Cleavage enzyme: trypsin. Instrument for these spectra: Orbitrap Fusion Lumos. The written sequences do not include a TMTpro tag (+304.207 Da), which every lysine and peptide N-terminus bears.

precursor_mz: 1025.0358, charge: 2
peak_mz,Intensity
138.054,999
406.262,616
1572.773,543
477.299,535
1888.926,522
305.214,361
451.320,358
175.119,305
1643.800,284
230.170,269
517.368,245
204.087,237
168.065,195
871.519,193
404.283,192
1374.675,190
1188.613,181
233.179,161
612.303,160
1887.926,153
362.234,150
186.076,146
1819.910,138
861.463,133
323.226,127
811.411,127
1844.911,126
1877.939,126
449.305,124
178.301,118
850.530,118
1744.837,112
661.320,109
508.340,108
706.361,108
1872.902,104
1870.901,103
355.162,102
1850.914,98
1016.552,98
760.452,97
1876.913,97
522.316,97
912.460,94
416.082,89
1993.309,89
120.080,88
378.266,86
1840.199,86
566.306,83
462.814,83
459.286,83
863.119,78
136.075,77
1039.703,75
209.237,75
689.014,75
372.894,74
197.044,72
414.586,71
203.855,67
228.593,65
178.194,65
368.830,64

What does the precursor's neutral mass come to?
That works out to 2048.057 Da: (m/z − 1.00728) × 2.

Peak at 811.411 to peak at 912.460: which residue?
A difference of 101.049 is observed; it matches threonine (T), residue mass 101.048.

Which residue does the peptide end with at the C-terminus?
R, arginine.

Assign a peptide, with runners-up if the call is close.
TAPTGEYLTTGSFMIR (99%)

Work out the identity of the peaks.
b1 = 406.262, y14 = 1572.773, b2 = 477.299, tag ion = 305.214, y1 = 175.119, y15 = 1643.800, y12 = 1374.675, y10 = 1188.613, b6 = 861.463, y7 = 811.411, a2 = 449.305, int. PTGEYL = 661.320, y8 = 912.460, immonium F = 120.080, a1 = 378.266, y4 = 566.306, b2-18 = 459.286, immonium Y = 136.075

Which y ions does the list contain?
y1, y4, y7, y8, y10, y12, y14 and y15.

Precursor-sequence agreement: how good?
Using the theoretical m/z of 1025.0359, one obtains an error of -0.1 ppm.

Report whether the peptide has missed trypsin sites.
No missed sites.